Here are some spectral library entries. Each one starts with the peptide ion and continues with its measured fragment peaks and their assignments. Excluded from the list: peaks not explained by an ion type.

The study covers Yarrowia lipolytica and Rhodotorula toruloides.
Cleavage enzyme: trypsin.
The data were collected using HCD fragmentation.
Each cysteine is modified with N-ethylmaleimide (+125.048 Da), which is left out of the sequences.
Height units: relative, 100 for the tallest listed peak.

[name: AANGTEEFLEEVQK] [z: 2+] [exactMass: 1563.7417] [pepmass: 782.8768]
m/z,Rel. Int. [%],assignment
143.081,21,b(2)
147.111,31,y(1)
275.171,27,y(2)
503.281,31,y(4)
632.320,50,y(5)
745.408,53,y(6)
773.875,33,parent-H2O++
892.473,100,y(7)
1021.515,90,y(8)
1150.558,87,y(9)
END
Confidence in the match: 0.99

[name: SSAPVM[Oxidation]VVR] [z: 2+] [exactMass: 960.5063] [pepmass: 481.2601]
m/z,Rel. Int. [%],assignment
157.060,14,b(2)-H2O
175.070,8,b(2)
175.118,11,y(1)
228.097,26,b(3)-H2O
326.711,7,y(6)-CH4SO++
358.710,100,y(6)++
394.229,32,y(7)++
472.247,7,parent-H2O++
520.290,11,y(4)
619.363,6,y(5)
652.416,18,y(6)-CH4SO
716.414,69,y(6)
723.453,6,y(7)-CH4SO
787.452,15,y(7)
END
Confidence in the match: 0.99

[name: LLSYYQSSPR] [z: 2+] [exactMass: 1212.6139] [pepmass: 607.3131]
m/z,Rel. Int. [%],assignment
136.075,4,immonium Y
157.060,3,int. SS-H2O
175.071,2,int. SS
199.180,41,a(2)
223.108,6,int. SY-CO
227.175,18,b(2)
251.102,3,int. SY
255.143,1,y(2)-NH3
272.171,4,y(2)
292.127,2,int. YQ
296.197,5,b(3)-H2O
314.208,7,b(3)
359.204,5,y(3)
369.182,2,y(6)++
414.166,2,int. SYY
446.236,12,y(4)
450.714,2,y(7)++
485.226,4,y(8)-H2O++
494.230,2,y(8)++
550.769,2,y(9)++
574.295,17,y(5)
598.310,5,parent-H2O++
737.357,30,y(6)
900.420,21,y(7)
969.440,3,y(8)-H2O
987.451,100,y(8)
1100.533,8,y(9)
END
Confidence in the match: 0.99